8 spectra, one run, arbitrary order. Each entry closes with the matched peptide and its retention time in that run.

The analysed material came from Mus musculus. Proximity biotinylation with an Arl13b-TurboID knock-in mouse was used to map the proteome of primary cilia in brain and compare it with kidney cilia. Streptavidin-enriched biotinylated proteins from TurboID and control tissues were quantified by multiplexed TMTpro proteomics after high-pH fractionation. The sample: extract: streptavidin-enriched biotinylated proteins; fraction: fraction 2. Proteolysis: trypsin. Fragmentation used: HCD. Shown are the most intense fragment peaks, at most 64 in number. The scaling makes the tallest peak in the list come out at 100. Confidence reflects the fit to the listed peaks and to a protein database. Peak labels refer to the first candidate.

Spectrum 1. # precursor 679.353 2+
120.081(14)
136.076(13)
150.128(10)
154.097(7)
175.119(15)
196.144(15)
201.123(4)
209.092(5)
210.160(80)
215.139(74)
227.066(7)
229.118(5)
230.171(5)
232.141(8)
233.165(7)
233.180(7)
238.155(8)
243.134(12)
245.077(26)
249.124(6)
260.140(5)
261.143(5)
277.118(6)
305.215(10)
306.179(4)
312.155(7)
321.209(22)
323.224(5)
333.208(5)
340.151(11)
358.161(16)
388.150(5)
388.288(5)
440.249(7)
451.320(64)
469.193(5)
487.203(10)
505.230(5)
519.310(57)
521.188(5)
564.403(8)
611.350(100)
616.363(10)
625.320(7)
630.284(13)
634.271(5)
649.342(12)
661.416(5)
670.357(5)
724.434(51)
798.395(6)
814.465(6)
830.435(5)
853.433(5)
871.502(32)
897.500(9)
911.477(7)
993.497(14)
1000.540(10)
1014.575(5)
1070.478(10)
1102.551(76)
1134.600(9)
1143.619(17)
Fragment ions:
- 120.081: immonium F
- 227.066: b2-H2O
- 245.077: b2
- 305.215: intact tag
- 340.151: b3-H2O
- 358.161: b3
- 451.320: y1
- 469.193: b4-H2O
- 487.203: b4
- 505.230: int DIEF
- 611.350: y2
- 634.271: b5
- 724.434: y3
- 871.502: y4
- 1000.540: y5
Peptide call: EDIEFIC(+57.02)K(+304.21)
Probability: 0.99
Elution time: 56.5 minutes

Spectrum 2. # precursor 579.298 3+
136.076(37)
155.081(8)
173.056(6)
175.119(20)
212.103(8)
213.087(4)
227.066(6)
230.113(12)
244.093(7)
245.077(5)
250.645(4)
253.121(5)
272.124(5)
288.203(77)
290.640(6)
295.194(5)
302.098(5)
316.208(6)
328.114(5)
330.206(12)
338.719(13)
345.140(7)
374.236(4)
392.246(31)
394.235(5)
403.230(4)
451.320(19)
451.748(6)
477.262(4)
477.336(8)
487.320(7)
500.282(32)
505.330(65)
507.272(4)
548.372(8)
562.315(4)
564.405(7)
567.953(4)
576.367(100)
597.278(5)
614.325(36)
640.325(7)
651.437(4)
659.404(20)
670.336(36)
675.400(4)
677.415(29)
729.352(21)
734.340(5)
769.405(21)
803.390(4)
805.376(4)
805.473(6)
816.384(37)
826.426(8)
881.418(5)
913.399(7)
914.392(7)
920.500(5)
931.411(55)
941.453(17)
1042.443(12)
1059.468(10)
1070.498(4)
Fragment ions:
- 175.119: y1
- 212.103: int NP
- 213.087: int PD
- 230.113: int TQ
- 244.093: int QD
- 250.645: y4++
- 288.203: y2
- 345.140: int TQD
- 392.246: b1
- 403.230: y3
- 477.336: a2
- 487.320: b2-H2O
- 500.282: y4
- 505.330: b2
- 548.372: a3
- 576.367: b3
- 614.325: y5
- 659.404: b4-H2O
- 677.415: b4
- 729.352: y6
- 805.473: b5
- 816.384: y7
- 913.399: y8-H2O
- 914.392: y8-NH3
- 920.500: b6
- 931.411: y8
- 1042.443: y9-NH3
- 1059.468: y9
Peptide call: (+304.21)-SLATQDSDNPDLR
Probability: 0.99
Elution time: 31.4 minutes

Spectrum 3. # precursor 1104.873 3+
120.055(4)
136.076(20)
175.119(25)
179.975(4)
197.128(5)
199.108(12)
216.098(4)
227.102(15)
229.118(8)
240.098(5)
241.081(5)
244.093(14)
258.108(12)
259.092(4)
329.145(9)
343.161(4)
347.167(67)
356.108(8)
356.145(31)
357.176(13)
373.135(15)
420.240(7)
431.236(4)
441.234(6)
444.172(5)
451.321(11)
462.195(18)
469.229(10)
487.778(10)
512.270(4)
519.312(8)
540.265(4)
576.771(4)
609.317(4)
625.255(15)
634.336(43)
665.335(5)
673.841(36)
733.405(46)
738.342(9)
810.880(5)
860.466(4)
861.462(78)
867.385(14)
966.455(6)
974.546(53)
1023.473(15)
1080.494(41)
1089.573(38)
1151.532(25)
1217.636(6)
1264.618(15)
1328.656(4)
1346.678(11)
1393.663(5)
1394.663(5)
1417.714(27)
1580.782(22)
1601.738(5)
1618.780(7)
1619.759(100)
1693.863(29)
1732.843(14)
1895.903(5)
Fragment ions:
- 136.076: immonium Y
- 175.119: y1
- 199.108: int PE-CO
- 216.098: int DQ-CO
- 227.102: int PE
- 229.118: int ID
- 240.098: int QE-H2O
- 241.081: int EE-H2O
- 244.093: int DQ
- 258.108: int QE
- 259.092: int EE
- 329.145: int QEA
- 343.161: int DVQ
- 347.167: y3
- 356.145: int PEE
- 357.176: int QID
- 373.135: int DQE
- 420.240: b1
- 444.172: int DQEA
- 462.195: y4
- 469.229: int LPEE
- 519.312: b2
- 540.265: int PEEIA
- 625.255: y5
- 634.336: b3
- 733.405: b4
- 738.342: y6
- 861.462: b5
- 867.385: y7
- 966.455: y8
- 974.546: b6
- 1023.473: y9
- 1080.494: y10
- 1089.573: b7
- 1151.532: y11
- 1217.636: b8
- 1264.618: y12
- 1328.656: b9-H2O
- 1346.678: b9
- 1393.663: y13
- 1394.663: y13 iso1
- 1417.714: b10
- 1580.782: b11
- 1601.738: y15-H2O
- 1619.759: y15
- 1693.863: b12
- 1732.843: y16
- 1895.903: y17
Peptide call: (+304.21)-DVDVQIDQEAYLPEEIAGGVEIYN(+0.98)GDR
Probability: 0.99
Elution time: 79.7 minutes

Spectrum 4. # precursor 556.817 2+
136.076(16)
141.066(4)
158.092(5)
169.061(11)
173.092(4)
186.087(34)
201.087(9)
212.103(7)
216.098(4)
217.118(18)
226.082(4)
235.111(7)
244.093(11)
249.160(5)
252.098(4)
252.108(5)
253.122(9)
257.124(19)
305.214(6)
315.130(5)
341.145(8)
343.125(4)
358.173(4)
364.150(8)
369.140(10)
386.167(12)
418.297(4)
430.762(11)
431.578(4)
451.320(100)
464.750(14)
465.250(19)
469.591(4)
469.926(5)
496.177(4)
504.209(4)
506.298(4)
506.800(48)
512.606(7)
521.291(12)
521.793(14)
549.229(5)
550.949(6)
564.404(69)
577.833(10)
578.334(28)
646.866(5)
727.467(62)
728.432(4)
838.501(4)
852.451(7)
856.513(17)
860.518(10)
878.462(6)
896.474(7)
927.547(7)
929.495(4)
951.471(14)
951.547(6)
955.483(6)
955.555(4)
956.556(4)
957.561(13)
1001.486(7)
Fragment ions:
- 136.076: immonium Y
- 158.092: a2
- 169.061: b2-NH3
- 173.092: int AE-CO
- 186.087: b2
- 201.087: int AE
- 257.124: b3
- 305.214: intact tag
- 315.130: int NAE
- 358.173: a4
- 364.150: int AEY
- 369.140: b4-NH3
- 386.167: b4
- 451.320: y1
- 549.229: b5
- 564.404: y2
- 727.467: y3
- 838.501: y4-H2O
- 856.513: y4
- 927.547: y5
Peptide call: ANAEYIK(+304.21)
Probability: 0.99
Elution time: 22.3 minutes

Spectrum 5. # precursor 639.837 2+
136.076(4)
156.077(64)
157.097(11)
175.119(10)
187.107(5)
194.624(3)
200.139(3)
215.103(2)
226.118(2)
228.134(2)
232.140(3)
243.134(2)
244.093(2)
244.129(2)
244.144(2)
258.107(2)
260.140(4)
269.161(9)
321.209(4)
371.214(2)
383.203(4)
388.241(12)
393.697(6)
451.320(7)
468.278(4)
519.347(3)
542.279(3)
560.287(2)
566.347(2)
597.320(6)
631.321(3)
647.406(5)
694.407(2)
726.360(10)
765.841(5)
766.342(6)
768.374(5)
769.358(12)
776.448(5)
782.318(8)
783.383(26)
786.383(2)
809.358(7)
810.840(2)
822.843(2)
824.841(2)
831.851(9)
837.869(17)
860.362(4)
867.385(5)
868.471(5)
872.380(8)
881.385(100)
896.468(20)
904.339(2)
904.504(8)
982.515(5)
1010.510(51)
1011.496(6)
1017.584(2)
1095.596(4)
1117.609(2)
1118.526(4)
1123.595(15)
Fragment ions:
- 136.076: immonium Y
- 156.077: y1
- 269.161: y2
- 383.203: y3
- 468.278: b1
- 597.320: b2
- 631.321: prec-NH3++
- 726.360: b3
- 783.383: b4
- 868.471: a5
- 896.468: b5
- 982.515: a6
- 1010.510: b6
- 1095.596: a7
- 1123.595: b7
Peptide call: (+304.21)-YEEGINIH
Probability: 0.99
Elution time: 39.3 minutes

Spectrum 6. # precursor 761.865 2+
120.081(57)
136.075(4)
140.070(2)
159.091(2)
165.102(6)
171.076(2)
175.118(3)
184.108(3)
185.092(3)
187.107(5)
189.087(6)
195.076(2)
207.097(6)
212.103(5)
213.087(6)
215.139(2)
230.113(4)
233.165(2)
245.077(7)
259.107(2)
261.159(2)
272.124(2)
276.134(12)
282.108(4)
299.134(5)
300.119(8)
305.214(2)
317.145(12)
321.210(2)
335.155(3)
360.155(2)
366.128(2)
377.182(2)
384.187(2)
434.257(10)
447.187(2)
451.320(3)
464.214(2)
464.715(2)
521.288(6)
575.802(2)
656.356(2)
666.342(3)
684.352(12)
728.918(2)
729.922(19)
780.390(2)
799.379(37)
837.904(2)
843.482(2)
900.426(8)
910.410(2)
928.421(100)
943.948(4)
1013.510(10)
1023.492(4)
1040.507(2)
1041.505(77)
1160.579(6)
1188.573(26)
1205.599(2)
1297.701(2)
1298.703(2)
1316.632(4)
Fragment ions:
- 120.081: immonium F
- 136.075: immonium Y
- 189.087: y2-H2O
- 207.097: y2
- 212.103: int QT-H2O
- 230.113: int QT
- 233.165: int LF-CO
- 245.077: int DE
- 261.159: int LF
- 276.134: int FQ
- 305.214: intact tag
- 317.145: y3-H2O
- 335.155: y3
- 366.128: int SYD
- 377.182: int FQT
- 434.257: b1
- 464.214: y4-H2O
- 521.288: b2
- 656.356: a3
- 666.342: b3-H2O
- 684.352: b3
- 799.379: b4
- 900.426: a5
- 910.410: b5-H2O
- 928.421: b5
- 1013.510: a6
- 1023.492: b6-H2O
- 1041.505: b6
- 1160.579: a7
- 1188.573: b7
- 1316.632: b8
Peptide call: (+304.21)-ESYDELFQTS
Probability: 0.99
Elution time: 66.5 minutes

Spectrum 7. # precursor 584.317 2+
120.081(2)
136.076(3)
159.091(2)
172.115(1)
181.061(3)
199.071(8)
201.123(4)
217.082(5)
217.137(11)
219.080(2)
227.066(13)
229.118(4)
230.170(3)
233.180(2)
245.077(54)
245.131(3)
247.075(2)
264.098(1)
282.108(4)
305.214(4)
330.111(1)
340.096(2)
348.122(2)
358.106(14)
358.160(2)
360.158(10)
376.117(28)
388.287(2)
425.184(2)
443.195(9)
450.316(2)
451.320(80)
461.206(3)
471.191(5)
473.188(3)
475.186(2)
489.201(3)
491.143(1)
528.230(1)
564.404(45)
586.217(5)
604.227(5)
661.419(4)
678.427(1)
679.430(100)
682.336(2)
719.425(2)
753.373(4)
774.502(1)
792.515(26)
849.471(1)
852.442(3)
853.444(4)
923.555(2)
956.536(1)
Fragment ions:
- 201.123: int ID-CO
- 217.082: a2
- 217.137: int MI-CO
- 219.080: int DM-CO
- 227.066: b2-H2O
- 229.118: int ID
- 245.077: b2
- 245.131: int MI
- 247.075: int DM
- 305.214: intact tag
- 348.122: a3
- 358.106: b3-H2O
- 360.158: int DMI
- 376.117: b3
- 451.320: y1
- 461.206: a4
- 471.191: b4-H2O
- 475.186: int DMID
- 489.201: b4
- 564.404: y2
- 586.217: b5-H2O
- 604.227: b5
- 661.419: y3-H2O
- 679.430: y3
- 774.502: y4-H2O
- 792.515: y4
- 923.555: y5
Peptide call: EDMIDIK(+304.21)
Probability: 0.99
Elution time: 48.1 minutes

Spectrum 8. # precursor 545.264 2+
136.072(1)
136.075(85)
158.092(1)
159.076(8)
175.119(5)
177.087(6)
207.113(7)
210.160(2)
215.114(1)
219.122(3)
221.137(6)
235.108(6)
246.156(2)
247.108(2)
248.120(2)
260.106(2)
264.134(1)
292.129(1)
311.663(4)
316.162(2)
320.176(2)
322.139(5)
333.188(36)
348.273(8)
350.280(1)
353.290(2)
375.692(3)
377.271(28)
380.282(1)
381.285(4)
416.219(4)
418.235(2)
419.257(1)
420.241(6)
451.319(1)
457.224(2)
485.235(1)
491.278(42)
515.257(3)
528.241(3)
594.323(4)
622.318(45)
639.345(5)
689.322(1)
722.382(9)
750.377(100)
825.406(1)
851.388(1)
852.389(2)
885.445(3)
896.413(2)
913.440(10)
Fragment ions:
- 136.075: immonium Y
- 159.076: y2-H2O
- 177.087: y2
- 207.113: int YA-CO
- 235.108: int YA
- 260.106: int MQ
- 264.134: int QY-CO
- 292.129: int QY
- 322.139: y3-H2O
- 420.241: b1
- 491.278: b2
- 594.323: a3
- 622.318: b3
- 722.382: a4
- 750.377: b4
- 885.445: a5
- 896.413: b5-NH3
- 913.440: b5
Peptide call: (+304.21)-DAMQYAS
Probability: 0.95
Elution time: 28.6 minutes